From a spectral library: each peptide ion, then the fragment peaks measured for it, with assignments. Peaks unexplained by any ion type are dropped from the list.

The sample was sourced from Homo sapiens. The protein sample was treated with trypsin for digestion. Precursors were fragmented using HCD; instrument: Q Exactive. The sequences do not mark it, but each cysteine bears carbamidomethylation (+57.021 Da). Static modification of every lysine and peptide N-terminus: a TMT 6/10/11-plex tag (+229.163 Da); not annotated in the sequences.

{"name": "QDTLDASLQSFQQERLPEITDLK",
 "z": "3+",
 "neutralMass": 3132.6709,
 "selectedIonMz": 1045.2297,
 "Mz": [120.081,227.103,230.170,330.234,358.229,376.276,473.256,489.360,546.307,557.279,574.304,604.386,657.403,687.386,705.436,802.414,818.519,873.453,942.473,960.482,988.998,1039.560,1055.559,1073.569,1157.704,1158.130,1166.638,1201.626,1215.631,1224.151,1270.647,1280.694,1288.662,1323.165,1323.667,1331.214,1331.723,1380.217,1388.731],
 "int": [9.4,7.2,81.8,15.5,26.4,38.3,71.7,100.0,5.3,8.1,25.8,10.2,11.9,18.4,17.5,74.1,15.0,15.3,7.5,21.7,10.5,18.8,5.8,12.8,8.6,5.0,29.5,13.2,5.0,5.7,5.1,6.1,5.7,19.1,37.3,9.5,16.9,7.6,8.1],
 "assignment": ["imm F","internal PE","tag ion","a1","b1","y1","b2","y2","a3","b3-NH3","b3","y3","y9(2+)","b4","y4","b5","y5","b6","b7-H2O","b7","b15(2+)","parent-NH3(3+)","b8-H2O","b8","y8","y18-NH3(2+)","y18(2+)","b9","y19-NH3(2+)","y19(2+)","b10-H2O","y20(2+)","b10","b21(2+)","b21(2+) M+1","y21(2+)","y21(2+) M+1","y22-NH3(2+)","y22(2+)"]}
Conf.: 0.99

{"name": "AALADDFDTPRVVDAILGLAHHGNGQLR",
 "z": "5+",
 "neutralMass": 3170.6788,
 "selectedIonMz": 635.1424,
 "Mz": [120.081,143.118,171.113,175.119,181.108,187.071,209.103,230.170,273.212,275.125,288.203,301.207,344.250,372.244,379.209,391.207,457.335,459.736,485.329,495.254,556.366,567.325,580.308,587.326,636.850,644.347,671.392,701.859,747.072,764.383,781.407,786.420,849.439,858.443,893.963,918.465,950.500,989.503,1048.513,1159.605],
 "int": [40.7,8.3,6.3,23.5,6.1,7.3,10.9,23.6,10.5,11.3,13.7,22.1,7.7,58.9,9.4,36.0,8.5,25.7,70.6,12.2,28.2,8.7,47.7,10.5,29.4,90.3,26.3,7.2,6.4,8.6,96.8,59.5,7.5,100.0,42.5,27.2,6.4,11.4,20.2,6.1],
 "assignment": ["imm F","internal LG-CO","internal LG","y1","internal AH-CO","internal AD","internal AH","tag ion","a1","internal HH","y2","b1","a2","b2","internal GLAH","y7(2+)","a3","y8(2+)","b3","y9(2+)","b4","internal PRVVD","y11(2+)","y5","y12(2+)","y6","b5","b11(2+)","y21(3+)","y7-NH3","y7","b6","b14-H2O(2+)","b14(2+)","b15(2+)","y8","b16(2+)","y9","b8","y11"]}
Conf.: 0.99

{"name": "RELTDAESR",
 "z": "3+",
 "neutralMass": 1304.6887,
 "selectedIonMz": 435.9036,
 "Mz": [158.092,175.119,193.640,201.087,217.082,230.170,244.140,245.124,258.160,262.151,288.119,373.183,391.194,422.740,429.900,458.261,462.231,498.288,522.779,577.258,611.373,678.305,712.421,791.386,827.447,844.471,920.436],
 "int": [18.1,40.3,15.5,6.4,8.2,25.0,3.0,15.5,11.1,91.7,2.7,3.1,13.4,100.0,2.5,13.1,57.0,74.0,16.1,36.6,19.9,17.0,3.4,3.3,8.1,8.3,2.5],
 "assignment": ["y1-NH3","y1","b1(2+)","internal AE","internal TD","tag ion","y2-H2O","y2-NH3","b2(2+)","y2","internal TDA","y3-H2O","y3","b5(2+)","parent-H2O(3+)","b6(2+)","y4","b2-NH3","b7(2+)","y5","b3-NH3","y6","b4-NH3","y7","b5-NH3","b5","y8"]}
Conf.: 0.99